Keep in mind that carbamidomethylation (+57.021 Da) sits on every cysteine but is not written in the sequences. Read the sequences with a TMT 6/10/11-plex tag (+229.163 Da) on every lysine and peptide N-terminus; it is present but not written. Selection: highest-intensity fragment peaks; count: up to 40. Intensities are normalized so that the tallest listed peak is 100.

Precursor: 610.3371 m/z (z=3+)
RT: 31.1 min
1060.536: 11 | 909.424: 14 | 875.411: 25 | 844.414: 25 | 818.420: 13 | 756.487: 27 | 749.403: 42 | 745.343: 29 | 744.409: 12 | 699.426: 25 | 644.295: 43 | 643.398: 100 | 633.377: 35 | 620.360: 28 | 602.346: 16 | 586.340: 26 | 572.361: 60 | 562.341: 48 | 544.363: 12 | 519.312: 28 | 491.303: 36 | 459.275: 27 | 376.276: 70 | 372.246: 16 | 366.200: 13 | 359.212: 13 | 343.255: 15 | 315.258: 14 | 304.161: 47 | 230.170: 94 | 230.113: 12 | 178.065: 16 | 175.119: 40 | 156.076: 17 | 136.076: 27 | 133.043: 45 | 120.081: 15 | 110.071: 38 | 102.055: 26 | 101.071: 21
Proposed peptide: GATLALTQVTPQDER
Assignment confidence: 99%
Modified residues: only the fixed ones | Theoretical neutral mass: 1827.9893 Da | Error: +0.1 ppm | Intensity explained: 45% | Bond coverage: 9 of 14 | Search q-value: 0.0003 | Protein's organism: Homo sapiens | Observed mass: 1827.989 Da | Stretches of unproven order: G1-T3, T7-Q8, P11-D13
Ions assigned: Imm-Q 101.071 | Imm-E 102.055 | y1 175.119 | cleaved tag 230.170 | y2 304.161 | b3 459.275 | a4 544.363 | b4 572.361 | b5 643.398 | y5 644.295 | y6 745.343 | b6 756.487 | y7 844.414

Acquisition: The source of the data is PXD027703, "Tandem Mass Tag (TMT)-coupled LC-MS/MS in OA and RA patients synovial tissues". The sample was prepared from Homo sapiens. Sample details: run type: fraction series; material: synovial tissue; mixed groups: rheumatoid arthritis pools and osteoarthritis pools; extract: high pH reversed-phase peptide fraction. Proteins were subjected to digestion with trypsin. Acquisition: HCD on Q Exactive.